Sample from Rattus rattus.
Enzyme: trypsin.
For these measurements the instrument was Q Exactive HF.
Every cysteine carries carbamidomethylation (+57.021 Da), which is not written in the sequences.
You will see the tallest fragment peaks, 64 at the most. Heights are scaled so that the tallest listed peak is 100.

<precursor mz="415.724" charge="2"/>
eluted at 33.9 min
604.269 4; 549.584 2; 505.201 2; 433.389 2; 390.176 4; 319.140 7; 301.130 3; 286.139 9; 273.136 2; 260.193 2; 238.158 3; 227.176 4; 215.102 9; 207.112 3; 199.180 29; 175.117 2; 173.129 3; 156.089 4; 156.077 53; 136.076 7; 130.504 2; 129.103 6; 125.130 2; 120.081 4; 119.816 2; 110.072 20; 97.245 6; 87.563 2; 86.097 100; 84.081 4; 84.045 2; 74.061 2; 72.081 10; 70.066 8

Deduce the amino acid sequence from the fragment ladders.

Charge 2+ and m/z 415.724 put the neutral mass of the precursor at 829.433 Da.

y fragments, read from the C-terminus, starting with one water and one proton (19.018):
y1 156.077: +137.059 = H
y2 319.140: +163.063 = Y
y3 390.176: +71.036 = A
y4 505.201: +115.025 = D
y5 604.269: +99.068 = V
Step from the final y ion to the whole peptide (MH+): 226.17 = a gap consistent with L/I + L/I

Putting the steps together: (226.17 Da)VDAYH. This is not a full sequence.

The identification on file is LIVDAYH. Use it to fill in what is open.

226.17 = LI (calculated 226.168)
Its calculated mass is 829.433 Da, and the precursor gives 829.433.

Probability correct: 95%
Fragment ions: 156.077: y1 +H, 319.140: y2 +Y, 390.176: y3 +A, 505.201: y4 +D, 604.269: y5 +V, 227.176: b2 +LI, 301.130: y2-H2O, 199.180: a2, 215.102: int VD, 286.139: int VDA, 72.081: Imm-V, 86.097: Imm-L/I, 110.072: Imm-H, 136.076: Imm-Y